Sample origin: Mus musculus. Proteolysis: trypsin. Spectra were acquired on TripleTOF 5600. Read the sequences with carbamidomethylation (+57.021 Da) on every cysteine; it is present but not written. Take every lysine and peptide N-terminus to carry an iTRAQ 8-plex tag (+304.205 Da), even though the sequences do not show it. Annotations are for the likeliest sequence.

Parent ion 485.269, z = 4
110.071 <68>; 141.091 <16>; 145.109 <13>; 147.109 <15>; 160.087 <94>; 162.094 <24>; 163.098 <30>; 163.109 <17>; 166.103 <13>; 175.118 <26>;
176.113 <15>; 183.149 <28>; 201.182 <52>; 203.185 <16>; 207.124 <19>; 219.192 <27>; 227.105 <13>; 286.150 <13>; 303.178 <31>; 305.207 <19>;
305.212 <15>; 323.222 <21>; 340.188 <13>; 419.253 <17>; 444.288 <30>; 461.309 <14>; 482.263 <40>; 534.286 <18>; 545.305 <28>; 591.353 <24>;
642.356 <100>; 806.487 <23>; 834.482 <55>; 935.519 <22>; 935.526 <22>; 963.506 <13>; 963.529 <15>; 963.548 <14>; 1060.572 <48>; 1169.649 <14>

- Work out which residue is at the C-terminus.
  Arginine, written R.

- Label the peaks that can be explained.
  175.118: y1 +R; 303.178: y2 +Q; 545.305: y4 +LE; 642.356: y5 +P; 461.309: b1 +R; 834.482: b4 +FPE; 963.529: b5 +E; 482.263: b5(2+); 1060.572: b6 +P; 286.150: y2-17; 591.353: b2-17; 806.487: a4; 935.526: a5; 227.105: internal-PE; 340.188: internal-PLE; 110.071: immonium H; 305.212: cleaved tag

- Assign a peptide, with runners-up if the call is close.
  RFPEEPHVPLEQR [high, 90%]

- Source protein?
  5'(3')-deoxyribonucleotidase, cytosolic type (Nt5c, Q9JM14), residues 31 to 43.

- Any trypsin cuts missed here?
  The missed-cleavage count is 1, with no cut after R1.

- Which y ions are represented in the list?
  y1, y2, y4 and y5.